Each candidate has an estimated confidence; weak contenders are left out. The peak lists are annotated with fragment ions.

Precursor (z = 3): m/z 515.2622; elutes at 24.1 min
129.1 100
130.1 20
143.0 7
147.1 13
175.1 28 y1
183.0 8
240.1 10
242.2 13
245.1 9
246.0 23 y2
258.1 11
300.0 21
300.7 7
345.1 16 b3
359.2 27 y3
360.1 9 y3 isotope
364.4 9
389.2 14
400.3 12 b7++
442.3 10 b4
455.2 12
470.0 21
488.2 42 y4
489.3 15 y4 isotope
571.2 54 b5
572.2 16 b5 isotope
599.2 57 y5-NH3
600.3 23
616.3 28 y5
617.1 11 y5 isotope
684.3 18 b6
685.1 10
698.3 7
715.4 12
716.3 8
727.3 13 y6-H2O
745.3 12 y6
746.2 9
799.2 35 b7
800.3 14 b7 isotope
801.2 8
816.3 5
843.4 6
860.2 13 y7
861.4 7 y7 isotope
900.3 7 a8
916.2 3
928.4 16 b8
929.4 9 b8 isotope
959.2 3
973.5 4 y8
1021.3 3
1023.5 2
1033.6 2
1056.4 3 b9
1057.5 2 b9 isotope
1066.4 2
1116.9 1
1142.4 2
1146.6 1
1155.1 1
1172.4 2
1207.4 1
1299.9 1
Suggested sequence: TSRPEIDEQELAR, probability 0.98
Modified residues: none | Calculated mass: 1542.7638 Da | Matched intensity: 57% | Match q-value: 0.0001 | Protein: AP-3 complex subunit delta-1 (ap3d1.L, A0A1L8HWU3) | Position in protein: 655-667 | Protein's organism: Xenopus laevis

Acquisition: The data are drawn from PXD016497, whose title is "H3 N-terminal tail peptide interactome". Sample species: Xenopus laevis. Conditions of this sample: material: egg extract; extract: biotinylated H3.3 N-terminal tail peptide pull-down, streptavidin beads. Protein cleavage by trypsin. MS2 spectra: HCD, acquired on Orbitrap Fusion. Fragment tolerance: 0.5 m/z.